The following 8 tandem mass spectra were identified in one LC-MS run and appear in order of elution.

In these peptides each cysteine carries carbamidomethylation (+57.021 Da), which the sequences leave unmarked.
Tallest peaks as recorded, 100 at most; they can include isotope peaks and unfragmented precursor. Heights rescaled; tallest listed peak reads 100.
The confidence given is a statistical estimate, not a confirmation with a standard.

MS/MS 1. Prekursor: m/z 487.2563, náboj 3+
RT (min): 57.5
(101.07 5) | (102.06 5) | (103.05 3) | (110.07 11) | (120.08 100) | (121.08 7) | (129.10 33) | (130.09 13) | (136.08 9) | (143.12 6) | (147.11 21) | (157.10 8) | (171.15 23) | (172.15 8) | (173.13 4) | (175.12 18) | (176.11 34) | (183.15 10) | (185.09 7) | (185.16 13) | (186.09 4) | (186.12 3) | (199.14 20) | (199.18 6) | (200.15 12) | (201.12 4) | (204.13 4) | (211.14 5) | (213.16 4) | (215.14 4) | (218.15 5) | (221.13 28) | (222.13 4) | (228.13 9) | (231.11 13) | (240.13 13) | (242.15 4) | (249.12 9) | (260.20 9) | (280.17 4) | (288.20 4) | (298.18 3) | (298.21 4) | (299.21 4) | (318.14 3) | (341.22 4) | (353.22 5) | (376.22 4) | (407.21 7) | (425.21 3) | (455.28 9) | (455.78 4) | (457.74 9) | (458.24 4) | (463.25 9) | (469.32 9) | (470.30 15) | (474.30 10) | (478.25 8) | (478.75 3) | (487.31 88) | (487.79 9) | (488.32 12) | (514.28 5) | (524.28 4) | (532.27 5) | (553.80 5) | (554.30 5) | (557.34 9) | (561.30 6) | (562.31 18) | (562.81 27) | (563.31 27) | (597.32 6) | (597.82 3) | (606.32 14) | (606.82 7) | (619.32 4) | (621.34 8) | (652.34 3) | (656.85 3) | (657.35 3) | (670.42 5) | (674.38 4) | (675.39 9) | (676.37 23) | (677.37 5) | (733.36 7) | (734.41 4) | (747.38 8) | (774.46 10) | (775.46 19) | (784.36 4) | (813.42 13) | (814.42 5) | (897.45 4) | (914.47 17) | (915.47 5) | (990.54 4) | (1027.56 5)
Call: FTSPLTHNVSGTAK
Confidence in the match: firm
Peak identities: 110.07: Imm-H, 120.08: Imm-F, 121.08: Imm-F M+1, 129.10: y1-H2O, 130.09: y1-NH3, 147.11: y1, 157.10: int(SP-CO), 183.15: int(PL-CO), 185.09: int(SP), 201.12: y2-NH3, 211.14: int(PL), 215.14: int(LT), 218.15: y2, 221.13: a2, 231.11: b2-H2O, 249.12: b2, 280.17: int(SPL-H2O), 298.18: int(SPL), 318.14: b3-H2O, 376.22: y4, 407.21: y8^2, 457.74: y9^2, 458.24: y9^2 M+1, 463.25: y5, 514.28: y10^2, 553.80: y11-H2O^2, 554.30: y11-H2O^2 M+1, 562.81: y11^2, 563.31: y11^2 M+1, 597.32: y12-H2O^2, 597.82: y12-H2O^2 M+1, 606.32: y12^2, 606.82: y12^2 M+1, 656.85: y13^2, 657.35: y13^2 M+1, 813.42: y8, 814.42: y8 M+1, 897.45: y9-NH3, 914.47: y9, 915.47: y9 M+1, 1027.56: y10

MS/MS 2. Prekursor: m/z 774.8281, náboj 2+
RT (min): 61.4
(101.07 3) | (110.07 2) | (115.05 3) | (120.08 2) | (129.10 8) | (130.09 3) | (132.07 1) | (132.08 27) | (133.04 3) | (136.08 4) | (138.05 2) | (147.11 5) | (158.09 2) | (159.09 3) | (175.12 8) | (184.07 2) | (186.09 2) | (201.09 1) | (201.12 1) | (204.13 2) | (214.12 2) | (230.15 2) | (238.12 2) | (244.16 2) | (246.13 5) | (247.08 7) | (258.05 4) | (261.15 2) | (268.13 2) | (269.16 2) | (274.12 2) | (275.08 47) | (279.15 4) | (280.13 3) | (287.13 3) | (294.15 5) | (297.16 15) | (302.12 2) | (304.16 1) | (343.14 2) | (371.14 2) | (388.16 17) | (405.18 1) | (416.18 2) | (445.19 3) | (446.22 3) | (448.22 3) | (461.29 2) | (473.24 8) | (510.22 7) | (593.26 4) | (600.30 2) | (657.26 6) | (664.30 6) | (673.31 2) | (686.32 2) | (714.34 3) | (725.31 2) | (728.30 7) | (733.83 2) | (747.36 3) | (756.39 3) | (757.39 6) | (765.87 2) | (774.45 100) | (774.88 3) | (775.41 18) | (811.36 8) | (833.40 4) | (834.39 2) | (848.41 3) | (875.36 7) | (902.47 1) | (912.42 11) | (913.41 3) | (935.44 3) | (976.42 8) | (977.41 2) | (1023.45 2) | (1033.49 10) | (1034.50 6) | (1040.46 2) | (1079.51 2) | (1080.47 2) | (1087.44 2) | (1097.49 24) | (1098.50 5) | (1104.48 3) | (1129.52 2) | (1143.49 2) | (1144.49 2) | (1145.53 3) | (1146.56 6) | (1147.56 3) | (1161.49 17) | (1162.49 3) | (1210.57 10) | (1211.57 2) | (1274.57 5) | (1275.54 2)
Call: NCIGQTFAM[Oxidation]SEM[Oxidation]K
Confidence in the match: firm
Peak identities: 101.07: Imm-Q, 120.08: Imm-F, 129.10: y1-H2O, 130.09: y1-NH3, 133.04: Imm-C(cam), 147.11: y1, 230.15: y2-CH4SO, 247.08: a2, 258.05: b2-NH3, 275.08: b2, 287.13: int(GQT), 294.15: y2, 371.14: b3-NH3, 388.16: b3, 405.18: y3-H2O, 445.19: b4, 446.22: y4-CH4SO, 510.22: y4, 593.26: y5-CH4SO, 657.26: y5, 664.30: y6-CH4SO, 728.30: y6, 811.36: y7-CH4SO, 875.36: y7, 912.42: y8-CH4SO, 913.41: y8-CH4SO M+1, 976.42: y8, 977.41: y8 M+1, 1040.46: y9-CH4SO, 1087.44: y9-NH3, 1097.49: y10-CH4SO, 1098.50: y10-CH4SO M+1, 1143.49: y10-H2O, 1144.49: y10-H2O M+1, 1161.49: y10, 1162.49: y10 M+1, 1210.57: y11-CH4SO, 1274.57: y11

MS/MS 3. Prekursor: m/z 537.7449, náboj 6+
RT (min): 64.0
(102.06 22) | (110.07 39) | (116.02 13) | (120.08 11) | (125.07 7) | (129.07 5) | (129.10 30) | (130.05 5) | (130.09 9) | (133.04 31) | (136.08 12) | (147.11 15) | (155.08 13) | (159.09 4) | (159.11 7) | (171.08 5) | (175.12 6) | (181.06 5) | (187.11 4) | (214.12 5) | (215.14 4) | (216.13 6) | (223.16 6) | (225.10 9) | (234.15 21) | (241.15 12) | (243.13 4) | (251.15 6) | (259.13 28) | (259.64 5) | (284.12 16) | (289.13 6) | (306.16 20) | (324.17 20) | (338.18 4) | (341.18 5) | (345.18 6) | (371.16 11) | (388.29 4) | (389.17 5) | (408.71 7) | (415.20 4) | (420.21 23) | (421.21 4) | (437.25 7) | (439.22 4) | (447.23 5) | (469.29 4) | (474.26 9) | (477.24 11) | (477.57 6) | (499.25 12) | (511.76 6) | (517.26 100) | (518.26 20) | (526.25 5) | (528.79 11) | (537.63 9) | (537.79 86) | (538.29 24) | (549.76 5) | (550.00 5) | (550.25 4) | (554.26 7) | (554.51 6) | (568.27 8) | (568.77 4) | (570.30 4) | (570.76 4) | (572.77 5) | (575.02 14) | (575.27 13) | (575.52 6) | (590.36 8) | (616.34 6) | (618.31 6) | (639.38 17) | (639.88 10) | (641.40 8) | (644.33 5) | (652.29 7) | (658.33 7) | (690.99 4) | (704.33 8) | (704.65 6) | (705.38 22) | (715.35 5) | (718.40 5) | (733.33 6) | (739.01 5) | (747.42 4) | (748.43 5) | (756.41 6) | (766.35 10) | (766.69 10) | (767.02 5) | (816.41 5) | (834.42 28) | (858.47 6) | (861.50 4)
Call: VSHITFAHEVGHNFGSPHDSGTECTPGESK
Confidence in the match: firm
Peak identities: 102.06: Imm-E, 110.07: Imm-H, 120.08: Imm-F, 129.10: y1-H2O, 130.09: y1-NH3, 133.04: Imm-C(cam), 147.11: y1, 155.08: int(PG), 159.11: a2, 187.11: b2, 215.14: int(IT), 216.13: y2-H2O, 223.16: int(HI-CO), 225.10: int(SH), 234.15: y2, 251.15: int(HI), 259.13: y5^2, 259.64: y5^2 M+1, 284.12: int(PGE), 306.16: b3-H2O, 324.17: b3, 338.18: int(SHI), 345.18: y3-H2O, 371.16: int(PGES), 420.21: y4, 421.21: y4 M+1, 437.25: b4, 439.22: b12^3, 447.23: b8^2, 477.24: b13^3, 477.57: b13^3 M+1, 499.25: y5-H2O, 511.76: b9^2, 517.26: y5, 518.26: y5 M+1, 618.31: y6, 658.33: b12^2, 715.35: b13^2, 756.41: b7

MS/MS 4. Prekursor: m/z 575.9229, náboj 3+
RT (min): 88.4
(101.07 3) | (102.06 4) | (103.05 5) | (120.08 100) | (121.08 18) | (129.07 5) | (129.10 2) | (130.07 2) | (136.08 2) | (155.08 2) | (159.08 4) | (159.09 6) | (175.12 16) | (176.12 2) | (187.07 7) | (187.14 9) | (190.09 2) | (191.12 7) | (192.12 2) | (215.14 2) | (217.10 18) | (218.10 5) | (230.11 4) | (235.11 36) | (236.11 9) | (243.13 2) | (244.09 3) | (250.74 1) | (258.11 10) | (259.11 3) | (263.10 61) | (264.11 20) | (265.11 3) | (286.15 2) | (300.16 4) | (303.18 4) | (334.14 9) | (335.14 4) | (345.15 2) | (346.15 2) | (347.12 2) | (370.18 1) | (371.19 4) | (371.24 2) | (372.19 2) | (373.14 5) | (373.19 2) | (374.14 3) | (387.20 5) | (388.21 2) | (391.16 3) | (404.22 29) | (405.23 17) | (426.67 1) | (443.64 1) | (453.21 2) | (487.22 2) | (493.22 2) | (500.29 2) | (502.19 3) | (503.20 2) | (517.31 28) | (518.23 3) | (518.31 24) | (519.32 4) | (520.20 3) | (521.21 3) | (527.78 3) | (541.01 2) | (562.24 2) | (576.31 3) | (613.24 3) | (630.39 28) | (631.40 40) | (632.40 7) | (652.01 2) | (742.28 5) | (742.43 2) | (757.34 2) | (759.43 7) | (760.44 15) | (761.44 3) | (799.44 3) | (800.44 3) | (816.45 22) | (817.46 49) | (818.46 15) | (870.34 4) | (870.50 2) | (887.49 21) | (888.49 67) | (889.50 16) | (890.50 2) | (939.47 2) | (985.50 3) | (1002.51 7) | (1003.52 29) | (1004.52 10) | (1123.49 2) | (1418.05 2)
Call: TLWSDPGVQECYDR
Confidence in the match: good
Peak identities: 101.07: Imm-Q, 102.06: Imm-E, 136.08: Imm-Y, 159.09: Imm-W, 175.12: y1, 176.12: y1 M+1, 187.14: a2, 215.14: b2, 426.67: y6-H2O^2, 453.21: y3, 562.24: y9^2, 613.24: y4, 742.28: y5, 757.34: b7, 870.34: y6, 1123.49: y9
Likely co-fragmented peptide: FDAGELITQR, charge 2, m/z 575.30; its peaks: 263.10: b2, 303.18: y2, 334.14: b3, 391.16: b4, 404.22: y3, 517.31: y4, 520.20: b5, 630.39: y5, 759.43: y6, 816.45: y7, 887.49: y8

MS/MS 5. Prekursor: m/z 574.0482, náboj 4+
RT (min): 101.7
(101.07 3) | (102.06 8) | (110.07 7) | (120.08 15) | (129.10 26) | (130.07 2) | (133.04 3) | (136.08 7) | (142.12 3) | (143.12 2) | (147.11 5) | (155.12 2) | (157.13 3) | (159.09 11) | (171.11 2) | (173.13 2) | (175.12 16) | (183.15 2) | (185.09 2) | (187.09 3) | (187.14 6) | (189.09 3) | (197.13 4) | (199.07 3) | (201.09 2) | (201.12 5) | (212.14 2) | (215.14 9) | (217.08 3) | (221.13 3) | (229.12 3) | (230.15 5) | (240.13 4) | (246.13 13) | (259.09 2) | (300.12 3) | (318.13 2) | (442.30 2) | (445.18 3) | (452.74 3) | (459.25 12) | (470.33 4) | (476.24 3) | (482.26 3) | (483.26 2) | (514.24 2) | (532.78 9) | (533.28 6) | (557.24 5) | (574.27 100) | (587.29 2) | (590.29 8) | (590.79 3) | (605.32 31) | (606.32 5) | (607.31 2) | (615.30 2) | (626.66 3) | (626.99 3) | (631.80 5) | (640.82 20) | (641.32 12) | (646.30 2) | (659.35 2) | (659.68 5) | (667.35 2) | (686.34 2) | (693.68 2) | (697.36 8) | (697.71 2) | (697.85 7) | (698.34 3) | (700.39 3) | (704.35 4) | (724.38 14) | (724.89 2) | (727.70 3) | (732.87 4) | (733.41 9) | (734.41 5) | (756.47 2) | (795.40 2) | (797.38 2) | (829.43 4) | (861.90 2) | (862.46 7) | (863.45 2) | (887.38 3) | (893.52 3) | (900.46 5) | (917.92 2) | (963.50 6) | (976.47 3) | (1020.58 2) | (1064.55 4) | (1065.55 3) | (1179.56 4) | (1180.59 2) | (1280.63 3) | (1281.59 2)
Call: LTKVEEEALTDTTEKPFWR
Confidence in the match: firm
Peak identities: 102.06: Imm-E, 120.08: Imm-F, 159.09: Imm-W, 175.12: y1, 187.14: a2, 189.09: int(TD-CO), 197.13: b2-H2O, 199.07: int(TD-H2O), 201.09: int(EA), 201.12: int(VE-CO), 212.14: int(TK-H2O), 215.14: b2, 217.08: int(TD), 229.12: int(VE), 230.15: int(TK), 246.13: y3-NH3^2, 259.09: int(EE), 300.12: int(TDT-H2O), 318.13: int(TDT), 442.30: b4, 482.26: y7^2, 532.78: y8^2, 533.28: y8^2 M+1, 590.29: y9^2, 590.79: y9^2 M+1, 605.32: y4, 606.32: y4 M+1, 631.80: y10-H2O^2, 640.82: y10^2, 641.32: y10^2 M+1, 693.68: y17^3, 697.36: y11^2, 700.39: b6, 732.87: y12^2, 733.41: y5, 797.38: y13^2, 829.43: b7, 862.46: y6, 900.46: b8, 917.92: y15-NH3^2, 963.50: y7, 1064.55: y8, 1065.55: y8 M+1, 1179.56: y9, 1280.63: y10

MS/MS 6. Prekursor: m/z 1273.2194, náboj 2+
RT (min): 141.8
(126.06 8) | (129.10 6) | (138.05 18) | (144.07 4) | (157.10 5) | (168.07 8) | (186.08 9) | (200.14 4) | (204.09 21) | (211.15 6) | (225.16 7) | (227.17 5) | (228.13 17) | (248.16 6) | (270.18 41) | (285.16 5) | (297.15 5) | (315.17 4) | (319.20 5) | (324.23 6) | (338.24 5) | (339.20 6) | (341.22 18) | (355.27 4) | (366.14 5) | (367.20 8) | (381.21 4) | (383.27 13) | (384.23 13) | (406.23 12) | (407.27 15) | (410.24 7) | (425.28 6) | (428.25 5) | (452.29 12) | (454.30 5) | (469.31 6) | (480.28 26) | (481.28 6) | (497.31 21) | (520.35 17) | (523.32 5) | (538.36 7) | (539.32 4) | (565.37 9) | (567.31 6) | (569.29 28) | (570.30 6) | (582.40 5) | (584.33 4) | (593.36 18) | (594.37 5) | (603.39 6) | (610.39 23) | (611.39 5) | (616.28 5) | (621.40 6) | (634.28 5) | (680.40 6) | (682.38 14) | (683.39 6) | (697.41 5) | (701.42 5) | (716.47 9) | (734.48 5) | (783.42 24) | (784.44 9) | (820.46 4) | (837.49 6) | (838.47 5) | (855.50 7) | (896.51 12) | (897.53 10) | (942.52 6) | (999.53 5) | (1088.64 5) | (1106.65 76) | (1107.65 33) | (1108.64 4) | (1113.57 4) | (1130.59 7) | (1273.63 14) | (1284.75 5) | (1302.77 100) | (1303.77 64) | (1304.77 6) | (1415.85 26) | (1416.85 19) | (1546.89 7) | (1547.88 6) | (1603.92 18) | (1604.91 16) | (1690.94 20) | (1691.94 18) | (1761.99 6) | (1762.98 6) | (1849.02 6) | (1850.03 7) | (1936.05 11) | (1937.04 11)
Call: GVILNISSASGMLPVPLLTIYSATK
Confidence in the match: firm
Peak identities: 129.10: a2, 157.10: b2, 200.14: int(LN-CO), 211.15: int(LP), 227.17: int(IL), 228.13: int(LN), 248.16: y2, 270.18: b3, 297.15: int(NIS-H2O), 315.17: int(NIS), 319.20: y3, 324.23: int(PLL), 341.22: int(ILN), 355.27: a4, 383.27: b4, 406.23: y4, 407.27: int(LPVP), 425.28: int(PLLT), 428.25: int(LNIS), 454.30: int(ILNI), 469.31: a5, 480.28: b5-NH3, 481.28: b5-NH3 M+1, 497.31: b5, 520.35: int(PVPLL), 538.36: int(PLLTI), 569.29: y5, 570.30: y5 M+1, 582.40: a6, 593.36: b6-NH3, 594.37: b6-NH3 M+1, 610.39: b6, 611.39: b6 M+1, 680.40: b7-NH3, 682.38: y6, 701.42: int(PLLTIY), 783.42: y7, 837.49: b9-H2O, 838.47: b9-NH3, 855.50: b9, 896.51: y8, 942.52: b10, 999.53: b11, 1088.64: y10-H2O, 1106.65: y10, 1107.65: y10 M+1, 1108.64: y10 M+2, 1113.57: b12-NH3, 1130.59: b12, 1284.75: y12-H2O, 1302.77: y12, 1303.77: y12 M+1, 1304.77: y12 M+2, 1415.85: y13, 1416.85: y13 M+1, 1546.89: y14, 1547.88: y14 M+1, 1603.92: y15, 1604.91: y15 M+1, 1690.94: y16, 1691.94: y16 M+1, 1761.99: y17, 1762.98: y17 M+1, 1849.02: y18, 1850.03: y18 M+1, 1936.05: y19

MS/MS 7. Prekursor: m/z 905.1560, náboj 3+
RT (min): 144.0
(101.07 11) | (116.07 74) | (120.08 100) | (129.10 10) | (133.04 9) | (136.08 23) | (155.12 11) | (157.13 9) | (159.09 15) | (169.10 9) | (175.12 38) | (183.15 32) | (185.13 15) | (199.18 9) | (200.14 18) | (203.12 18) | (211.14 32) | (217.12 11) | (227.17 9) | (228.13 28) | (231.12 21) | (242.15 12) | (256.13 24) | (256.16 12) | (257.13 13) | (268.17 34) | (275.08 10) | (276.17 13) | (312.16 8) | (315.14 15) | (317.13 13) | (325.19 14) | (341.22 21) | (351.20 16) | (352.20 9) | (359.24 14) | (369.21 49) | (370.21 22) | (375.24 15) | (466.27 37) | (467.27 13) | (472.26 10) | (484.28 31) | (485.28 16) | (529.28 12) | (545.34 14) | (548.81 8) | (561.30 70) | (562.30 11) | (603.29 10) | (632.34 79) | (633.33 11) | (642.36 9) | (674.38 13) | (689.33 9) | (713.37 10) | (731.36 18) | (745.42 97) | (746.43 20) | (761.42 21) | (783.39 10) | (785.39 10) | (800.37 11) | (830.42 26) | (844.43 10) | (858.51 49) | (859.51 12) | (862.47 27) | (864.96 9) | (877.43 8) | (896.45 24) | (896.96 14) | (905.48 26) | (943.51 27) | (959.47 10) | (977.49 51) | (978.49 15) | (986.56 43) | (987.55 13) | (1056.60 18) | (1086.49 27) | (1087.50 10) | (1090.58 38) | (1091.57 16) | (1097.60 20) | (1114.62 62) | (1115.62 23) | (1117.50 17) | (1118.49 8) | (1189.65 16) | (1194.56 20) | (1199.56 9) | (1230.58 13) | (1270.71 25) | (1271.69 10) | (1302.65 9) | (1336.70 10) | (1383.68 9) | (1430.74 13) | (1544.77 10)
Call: VMALGMQVLILNCGVQQILAGEVTR
Confidence in the match: firm
Peak identities: 101.07: Imm-Q, 133.04: Imm-C(cam), 175.12: y1, 203.12: a2, 231.12: b2, 242.15: int(ALG), 276.17: y2, 317.13: int(GMQ), 341.22: int(QVL), 375.24: y3, 472.26: b5, 548.81: y10-H2O^2, 561.30: y5, 562.30: y5 M+1, 603.29: b6, 632.34: y6, 731.36: b7, 745.42: y7, 830.42: b8, 858.51: y8, 859.51: y8 M+1, 943.51: b9, 986.56: y9, 1056.60: b10, 1097.60: y10-NH3, 1114.62: y10, 1115.62: y10 M+1, 1270.71: y12, 1430.74: y13, 1544.77: y14
Likely co-fragmented peptide: AIAFQDCPVDLFFVLDTSESVALR, charge 3, m/z 905.12; its peaks: 185.13: b2, 256.16: b3, 359.24: y3, 545.34: y5, 674.38: y6, 761.42: y7, 977.49: y9, 1090.58: y10, 1117.50: b10, 1189.65: y11, 1230.58: b11

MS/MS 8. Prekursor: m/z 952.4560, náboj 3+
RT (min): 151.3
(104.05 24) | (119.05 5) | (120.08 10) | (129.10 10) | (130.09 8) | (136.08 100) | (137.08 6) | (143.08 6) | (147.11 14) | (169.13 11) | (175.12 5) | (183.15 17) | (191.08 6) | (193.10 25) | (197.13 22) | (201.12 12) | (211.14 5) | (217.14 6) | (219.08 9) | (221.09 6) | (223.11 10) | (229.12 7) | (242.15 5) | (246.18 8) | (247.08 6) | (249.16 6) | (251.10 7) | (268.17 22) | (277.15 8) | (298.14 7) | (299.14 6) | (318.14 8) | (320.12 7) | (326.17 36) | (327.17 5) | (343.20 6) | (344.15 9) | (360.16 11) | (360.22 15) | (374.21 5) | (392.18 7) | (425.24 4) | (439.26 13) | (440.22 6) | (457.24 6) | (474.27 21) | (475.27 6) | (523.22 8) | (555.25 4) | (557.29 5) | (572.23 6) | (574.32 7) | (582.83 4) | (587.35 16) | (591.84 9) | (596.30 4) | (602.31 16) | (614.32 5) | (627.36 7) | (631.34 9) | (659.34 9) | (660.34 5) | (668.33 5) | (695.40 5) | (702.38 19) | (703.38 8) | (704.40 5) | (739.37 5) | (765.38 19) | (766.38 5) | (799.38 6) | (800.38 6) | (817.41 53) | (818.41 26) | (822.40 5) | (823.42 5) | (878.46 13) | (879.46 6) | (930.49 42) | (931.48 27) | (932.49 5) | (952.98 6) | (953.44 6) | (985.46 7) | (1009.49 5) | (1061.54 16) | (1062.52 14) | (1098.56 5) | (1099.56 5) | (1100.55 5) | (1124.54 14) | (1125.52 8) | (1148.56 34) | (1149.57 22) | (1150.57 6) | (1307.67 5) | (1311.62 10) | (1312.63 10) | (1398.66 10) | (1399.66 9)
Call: GYPIDLYYLMDLSYSMLDDLNNVK
Confidence in the match: firm
Peak identities: 104.05: Imm-M, 129.10: y1-H2O, 130.09: y1-NH3, 136.08: Imm-Y, 137.08: Imm-Y M+1, 147.11: y1, 183.15: int(PI-CO), 191.08: int(SM-CO), 193.10: a2, 201.12: int(LS), 211.14: int(PI), 219.08: int(SM), 221.09: b2, 223.11: int(SY-CO), 229.12: int(ID), 246.18: y2, 247.08: int(MD), 249.16: int(LY-CO), 251.10: int(SY), 277.15: int(LY), 318.14: b3, 326.17: int(PID), 327.17: int(PID) M+1, 343.20: y3-NH3, 344.15: int(LDD), 360.16: int(LMD), 360.22: y3, 374.21: int(YPI), 392.18: int(DLY), 439.26: int(PIDL), 440.22: int(LYY), 457.24: y4-NH3, 474.27: y4, 475.27: y4 M+1, 523.22: int(YLMD), 587.35: y5, 602.31: int(PIDLY), 631.34: a6, 659.34: b6, 660.34: b6 M+1, 702.38: y6, 703.38: y6 M+1, 765.38: int(PIDLYY), 766.38: int(PIDLYY) M+1, 800.38: y7-NH3, 817.41: y7, 818.41: y7 M+1, 822.40: b7, 930.49: y8, 985.46: b8, 1061.54: y9, 1148.56: y10, 1149.57: y10 M+1, 1150.57: y10 M+2, 1311.62: y11, 1312.63: y11 M+1, 1398.66: y12, 1399.66: y12 M+1

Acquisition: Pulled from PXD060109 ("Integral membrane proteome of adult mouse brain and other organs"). The biological source of the sample is Mus musculus. Experimental condition: genotype: wild type; material: intestine; extract: integral membrane fraction (carbonate-extracted); time: adult. Proteins were subjected to digestion with trypsin.